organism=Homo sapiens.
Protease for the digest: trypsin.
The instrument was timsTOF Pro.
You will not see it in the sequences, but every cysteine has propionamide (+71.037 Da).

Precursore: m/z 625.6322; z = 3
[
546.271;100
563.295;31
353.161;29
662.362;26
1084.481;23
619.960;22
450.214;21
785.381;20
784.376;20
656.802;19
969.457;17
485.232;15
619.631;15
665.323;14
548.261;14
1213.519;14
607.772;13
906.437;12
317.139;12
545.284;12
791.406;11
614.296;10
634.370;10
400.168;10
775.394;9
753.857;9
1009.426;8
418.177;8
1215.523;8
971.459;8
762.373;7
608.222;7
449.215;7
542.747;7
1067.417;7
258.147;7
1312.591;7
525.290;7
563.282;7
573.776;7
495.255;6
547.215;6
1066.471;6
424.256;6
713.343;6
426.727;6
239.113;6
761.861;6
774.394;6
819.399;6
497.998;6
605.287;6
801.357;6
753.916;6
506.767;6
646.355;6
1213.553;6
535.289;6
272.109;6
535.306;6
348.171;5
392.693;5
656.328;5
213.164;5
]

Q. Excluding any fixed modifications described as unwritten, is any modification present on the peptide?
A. Yes, this peptide carries deamidation on N8.

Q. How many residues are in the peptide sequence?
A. Its length is 16 residues.

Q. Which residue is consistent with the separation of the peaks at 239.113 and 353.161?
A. They sit 114.048 apart, and that matches asparagine (N) (residue mass 114.043).

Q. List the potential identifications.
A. HTNPIVEN[+0.9840]GQTHPCQK, very strong, 99%

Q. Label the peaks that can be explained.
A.
239.113	b2+
258.147	y2-NH3+
353.161	b3+
392.693	y6++
400.168	int(PCQ)
424.256	int(NPIV)
449.215	y3+
450.214	b4+
485.232	y8++
542.747	y9++
545.284	b5-H2O+
546.271	y4+
563.295	b5+
619.631	precursor-H2O+++
619.960	precursor-NH3+++
634.370	a6+
656.802	y11++
662.362	b6+
665.323	b12++
713.343	y12++
761.861	y13++
784.376	y6+
791.406	b7+
906.437	b8+
969.457	y8+
1066.471	y9-H2O+
1084.481	y9+
1213.519	y10+
1312.591	y11+

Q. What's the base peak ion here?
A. The ion observed at m/z 546.271 is y4+. It represents the last 4 residues (PCQK), charge 1+.

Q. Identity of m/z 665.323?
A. The identity of the m/z 665.323 peak is b12++: the first 12 residues (HTNPIVENGQTH), charge 2+.